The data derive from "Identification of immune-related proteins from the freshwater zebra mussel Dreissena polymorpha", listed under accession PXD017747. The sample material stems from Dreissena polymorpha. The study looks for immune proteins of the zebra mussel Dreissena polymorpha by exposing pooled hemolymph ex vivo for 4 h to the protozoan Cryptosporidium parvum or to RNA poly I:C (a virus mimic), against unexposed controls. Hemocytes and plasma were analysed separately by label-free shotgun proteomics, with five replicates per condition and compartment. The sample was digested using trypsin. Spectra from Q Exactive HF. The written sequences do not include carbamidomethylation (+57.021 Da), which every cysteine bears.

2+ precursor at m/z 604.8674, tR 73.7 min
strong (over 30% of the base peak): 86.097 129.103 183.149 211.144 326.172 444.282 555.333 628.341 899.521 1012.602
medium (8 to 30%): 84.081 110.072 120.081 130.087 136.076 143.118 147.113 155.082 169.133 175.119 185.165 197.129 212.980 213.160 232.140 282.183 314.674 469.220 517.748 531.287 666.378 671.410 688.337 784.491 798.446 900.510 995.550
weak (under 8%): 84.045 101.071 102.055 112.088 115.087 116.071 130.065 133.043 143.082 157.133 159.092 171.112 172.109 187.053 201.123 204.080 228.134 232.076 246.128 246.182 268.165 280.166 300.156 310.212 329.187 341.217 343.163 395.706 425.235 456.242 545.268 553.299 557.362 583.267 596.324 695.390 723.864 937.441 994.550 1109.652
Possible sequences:
1. VPLDLNLPTVK - 0.99
Mass error: +2.2 ppm; Matched intensity: 47%; Cleavages seen: 9 of 10; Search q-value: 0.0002; From protein: Maltase (DPMN_083432, A0A9D3Y8W0); Position in protein: 226-236; Taxon: Dreissena polymorpha
Annotated peaks:
  86.097 imm. L/I
  899.521 y8
  444.282 y4
  1012.602 y9
  555.333 y10++
  129.103 y1-H2O
  326.172 int PLD
  197.129 b2
  147.113 y1
  169.133 a2
  784.491 y7
  84.081 imm. K-NH3
  671.410 y6
  130.087 y1-NH3
  666.378 int PLDLNL
  1109.652 y10
  343.163 int DLN
  246.182 y2
  557.362 y5
  456.242 int LDLN
  553.299 int PLDLN
  425.235 b4
  341.217 int LNL
  310.212 b3